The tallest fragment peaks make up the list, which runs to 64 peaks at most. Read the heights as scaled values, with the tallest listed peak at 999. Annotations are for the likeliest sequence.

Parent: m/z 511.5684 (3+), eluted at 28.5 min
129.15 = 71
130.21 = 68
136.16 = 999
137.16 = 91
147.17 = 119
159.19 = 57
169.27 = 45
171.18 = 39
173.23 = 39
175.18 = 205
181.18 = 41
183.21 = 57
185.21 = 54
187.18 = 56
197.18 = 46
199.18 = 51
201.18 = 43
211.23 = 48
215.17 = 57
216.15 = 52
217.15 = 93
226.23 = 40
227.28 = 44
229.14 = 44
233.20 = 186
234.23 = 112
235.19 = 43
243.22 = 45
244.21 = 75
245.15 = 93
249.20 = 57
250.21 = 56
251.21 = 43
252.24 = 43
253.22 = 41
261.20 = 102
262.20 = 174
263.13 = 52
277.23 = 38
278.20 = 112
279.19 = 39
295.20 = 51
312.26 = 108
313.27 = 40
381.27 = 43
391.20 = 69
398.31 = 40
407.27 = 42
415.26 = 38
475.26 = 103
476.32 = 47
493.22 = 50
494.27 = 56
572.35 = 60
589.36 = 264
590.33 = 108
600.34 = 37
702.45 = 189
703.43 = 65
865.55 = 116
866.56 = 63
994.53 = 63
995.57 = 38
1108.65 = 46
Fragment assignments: 175.18 is y1+ +R, 312.26 is y2+ +H, 475.26 is y3+ +Y, 589.36 is y4+ +N, 702.45 is y5+ +I, 865.55 is y6+ +Y, 994.53 is y7+ +E, 1108.65 is y8+ +N, 278.20 is b2+ +YN, 572.35 is y4-NH3+, 261.20 is b2-NH3+, 136.16 is imm(Y), 590.33 is y4+ 13C, 703.43 is y5+ 13C, 866.56 is y6+ 13C, 995.57 is y7+ 13C
Call: YNFNEYINYHR [confident, 99%]
PTMs: none | Chemical formula: C71H93N19O20 | Protein: Neprilysin-1 (100577845, A0A7M7GU97) | Neutral mass: 1531.683 Da | Residues whose order the peaks leave open: Y1-N2

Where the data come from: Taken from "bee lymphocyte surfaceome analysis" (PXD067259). Sample organism: Apis mellifera. The sample: material: hemocytes; extract: cell-surface tryptic shaving peptides. For digestion, trypsin was used. Instrument = Orbitrap Exploris 240; fragmentation = HCD. Expect fragment mass errors of up to 0.5 m/z.